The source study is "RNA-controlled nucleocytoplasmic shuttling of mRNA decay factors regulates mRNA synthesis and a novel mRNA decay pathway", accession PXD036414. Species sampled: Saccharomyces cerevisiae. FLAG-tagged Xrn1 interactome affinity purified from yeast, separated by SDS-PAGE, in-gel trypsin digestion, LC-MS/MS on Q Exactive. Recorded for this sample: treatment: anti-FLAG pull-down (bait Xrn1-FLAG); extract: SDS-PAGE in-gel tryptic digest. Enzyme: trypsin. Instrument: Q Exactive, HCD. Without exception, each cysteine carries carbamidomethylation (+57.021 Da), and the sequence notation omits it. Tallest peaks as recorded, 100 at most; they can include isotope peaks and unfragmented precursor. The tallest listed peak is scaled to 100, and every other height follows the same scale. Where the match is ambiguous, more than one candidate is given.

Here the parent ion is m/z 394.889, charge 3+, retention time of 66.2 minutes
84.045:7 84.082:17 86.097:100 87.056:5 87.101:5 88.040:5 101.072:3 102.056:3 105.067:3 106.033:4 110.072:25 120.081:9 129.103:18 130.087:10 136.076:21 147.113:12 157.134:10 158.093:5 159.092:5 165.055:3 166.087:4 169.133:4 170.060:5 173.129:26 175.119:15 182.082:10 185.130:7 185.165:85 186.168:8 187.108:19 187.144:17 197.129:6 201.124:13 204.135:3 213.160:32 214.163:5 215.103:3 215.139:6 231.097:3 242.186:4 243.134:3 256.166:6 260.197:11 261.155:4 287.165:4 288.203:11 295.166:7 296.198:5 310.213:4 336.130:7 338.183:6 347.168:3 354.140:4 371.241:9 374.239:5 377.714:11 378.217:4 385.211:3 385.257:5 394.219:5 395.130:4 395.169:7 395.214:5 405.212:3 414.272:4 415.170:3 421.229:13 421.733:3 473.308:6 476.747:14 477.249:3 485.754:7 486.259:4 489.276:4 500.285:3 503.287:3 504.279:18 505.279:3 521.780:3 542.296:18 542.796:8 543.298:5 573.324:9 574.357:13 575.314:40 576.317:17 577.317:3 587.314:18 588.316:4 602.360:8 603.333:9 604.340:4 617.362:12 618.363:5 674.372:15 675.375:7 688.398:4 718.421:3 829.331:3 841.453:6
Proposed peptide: VLESHISEIR
Posterior probability: 0.99
Modifications: none; Calculated mass: 1181.6404 Da; Backbone bonds with an ion: 8 of 9; Protein match: Protein transport protein DSL1 (DSL1, P53847); Protein's organism: Saccharomyces cerevisiae; Observed mass: 1181.645 Da; Order taken from the database: S7-E8
Labelled peaks:
84.05 Imm-E-H2O
86.10 Imm-L/I
87.10 Imm-L/I isotope
102.06 Imm-E
110.07 Imm-H
158.09 y1-NH3
173.13 internal IS-CO
175.12 y1
185.17 a2
186.17 a2 isotope
201.12 internal IS
213.16 b2
214.16 b2 isotope
215.14 internal LE-CO
243.13 internal LE
288.20 y2
336.13 internal ESH-H2O
338.18 internal SHI
354.14 internal ESH
377.71 y6++
378.22 y6++ isotope
421.23 y7++
421.73 y7++ isotope
476.75 y8-H2O++
477.25 y8-H2O++ isotope
485.75 y8++
486.26 y8++ isotope
504.28 y4
505.28 y4 isotope
542.30 y9++
542.80 y9++ isotope
543.30 y9++ 2nd isotope
617.36 y5
618.36 y5 isotope
841.45 y7